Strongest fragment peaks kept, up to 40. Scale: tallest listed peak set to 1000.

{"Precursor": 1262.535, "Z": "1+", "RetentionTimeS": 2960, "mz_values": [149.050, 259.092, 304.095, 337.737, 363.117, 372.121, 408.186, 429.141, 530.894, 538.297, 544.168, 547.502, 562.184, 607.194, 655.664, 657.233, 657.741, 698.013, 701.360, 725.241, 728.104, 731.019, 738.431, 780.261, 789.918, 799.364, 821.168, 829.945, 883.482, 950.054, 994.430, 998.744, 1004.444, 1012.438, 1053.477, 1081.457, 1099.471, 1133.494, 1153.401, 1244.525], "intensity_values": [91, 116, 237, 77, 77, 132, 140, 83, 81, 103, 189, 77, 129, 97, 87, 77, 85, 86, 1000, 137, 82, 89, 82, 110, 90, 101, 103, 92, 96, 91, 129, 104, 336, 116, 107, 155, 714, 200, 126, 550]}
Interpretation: EEMGDYIRSY - very high
PTMs: none; Matched intensity: 51%; Bond coverage: 6 of 9; Protein: Coiled-coil domain-containing protein 93 (CCDC93, Q567U6)
Ion assignments:
m/z 701.360: y5
m/z 1244.525: precursor-18
m/z 1004.444: y8
m/z 304.095: internal-MGD
m/z 1133.494: y9
m/z 544.168: b5-18
m/z 1081.457: b9
m/z 725.241: b6
m/z 562.184: b5
m/z 994.430: b8
m/z 259.092: b2
m/z 538.297: y4
m/z 799.364: y6-17

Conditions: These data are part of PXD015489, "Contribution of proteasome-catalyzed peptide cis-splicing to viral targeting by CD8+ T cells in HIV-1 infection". Taxon: Homo sapiens. Experimental condition: strain: C8166; material: T cell line cells; treatment: HIV-1 IIIB infection; extract: HLA class I-bound peptides (W6/32 immunoprecipitation). No protease step here; the peptides were measured undigested. Acquisition was done on Orbitrap Fusion Lumos.